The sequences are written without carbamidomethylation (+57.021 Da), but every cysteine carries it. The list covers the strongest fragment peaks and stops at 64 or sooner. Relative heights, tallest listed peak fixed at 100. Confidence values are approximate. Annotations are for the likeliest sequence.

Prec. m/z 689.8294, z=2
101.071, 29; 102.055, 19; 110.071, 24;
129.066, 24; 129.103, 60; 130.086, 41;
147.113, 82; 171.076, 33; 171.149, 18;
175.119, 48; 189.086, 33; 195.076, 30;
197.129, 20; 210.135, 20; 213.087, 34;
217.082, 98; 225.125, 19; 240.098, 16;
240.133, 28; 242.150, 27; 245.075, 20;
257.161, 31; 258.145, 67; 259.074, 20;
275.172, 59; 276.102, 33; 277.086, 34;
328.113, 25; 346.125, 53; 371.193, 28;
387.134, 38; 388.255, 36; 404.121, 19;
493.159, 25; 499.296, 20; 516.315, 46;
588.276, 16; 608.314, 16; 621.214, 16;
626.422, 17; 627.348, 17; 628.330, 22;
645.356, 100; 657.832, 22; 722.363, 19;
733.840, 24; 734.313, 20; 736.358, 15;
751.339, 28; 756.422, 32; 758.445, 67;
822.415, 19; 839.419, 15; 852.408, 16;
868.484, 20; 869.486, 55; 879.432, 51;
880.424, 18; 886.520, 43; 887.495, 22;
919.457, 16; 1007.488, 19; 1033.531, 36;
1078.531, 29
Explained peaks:
  147.113 y1 +K
  275.172 y2 +Q
  388.255 y3 +I
  516.315 y4 +Q
  645.356 y5 +E
  758.445 y6 +L
  1033.531 y8 +M(+15.99)Q
  217.082 b2 +TD
  346.125 b3 +E
  493.159 b4 +M(+15.99)
  621.214 b5 +Q
  734.313 b6 +L
  129.103 y1-H2O
  130.086 y1-NH3
  257.161 y2-H2O
  258.145 y2-NH3
  627.348 y5-H2O
  628.330 y5-NH3
  868.484 y7-H2O
  869.486 y7-NH3
  328.113 b3-H2O
  189.086 a2
  657.832 prec-CH4SO²⁺
  242.150 int. QL
  245.075 int. DE
  259.074 int. EM(+15.99)-H2O
  276.102 int. M(+15.99)Q
  277.086 int. EM(+15.99)
  371.193 int. QLE
  101.071 Imm-Q
  102.055 Imm-E
Sequence: TDEM(+15.99)QLEQIQK (prob. 99%)
Molecular formula: C56H95N15O23S | Share of listed intensity explained: 61% | Bonds covered: 9 of 10 | Source protein: Acetolactate synthase small subunit (VC_2482, Q9KP91) | Residues: 52-62 | Measured neutral mass: 1377.644 Da | Residues the ladder does not order: T1-D2

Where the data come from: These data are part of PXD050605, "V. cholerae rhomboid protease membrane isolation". Source species: Vibrio cholerae O1 biovar El Tor str. N16961. Sample conditions: strain: N16961; material: membrane fraction; fraction: gel band 10. The sample was digested using trypsin. Spectra were acquired on Orbitrap Fusion Lumos.